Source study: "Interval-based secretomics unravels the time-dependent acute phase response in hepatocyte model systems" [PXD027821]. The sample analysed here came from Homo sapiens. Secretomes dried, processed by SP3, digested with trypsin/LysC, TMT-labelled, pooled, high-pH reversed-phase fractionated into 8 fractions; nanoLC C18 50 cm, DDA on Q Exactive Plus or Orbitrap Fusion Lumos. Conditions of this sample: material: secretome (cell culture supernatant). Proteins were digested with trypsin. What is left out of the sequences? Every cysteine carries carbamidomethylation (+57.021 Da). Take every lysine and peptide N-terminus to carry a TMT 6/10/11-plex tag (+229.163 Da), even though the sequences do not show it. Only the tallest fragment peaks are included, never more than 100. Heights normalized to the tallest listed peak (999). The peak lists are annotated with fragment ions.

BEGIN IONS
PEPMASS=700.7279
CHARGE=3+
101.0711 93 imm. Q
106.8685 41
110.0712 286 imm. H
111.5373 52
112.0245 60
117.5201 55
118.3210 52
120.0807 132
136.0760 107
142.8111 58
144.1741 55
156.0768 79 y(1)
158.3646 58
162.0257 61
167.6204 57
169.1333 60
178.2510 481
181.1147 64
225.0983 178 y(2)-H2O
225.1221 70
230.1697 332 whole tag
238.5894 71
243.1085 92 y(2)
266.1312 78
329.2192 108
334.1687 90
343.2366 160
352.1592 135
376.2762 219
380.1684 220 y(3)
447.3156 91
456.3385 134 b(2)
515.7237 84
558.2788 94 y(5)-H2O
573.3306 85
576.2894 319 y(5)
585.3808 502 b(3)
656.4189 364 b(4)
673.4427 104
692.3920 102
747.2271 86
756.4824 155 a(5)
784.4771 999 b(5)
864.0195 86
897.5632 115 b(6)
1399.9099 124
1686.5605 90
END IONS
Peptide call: LLEAQIATGGIIDPVHSH (firm)
Mods: only the fixed ones
Precursor error: +1.9 ppm
Intensity explained: 55%
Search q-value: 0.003
Measured neutral mass: 2099.162 Da
Termini: one end was not made by the enzyme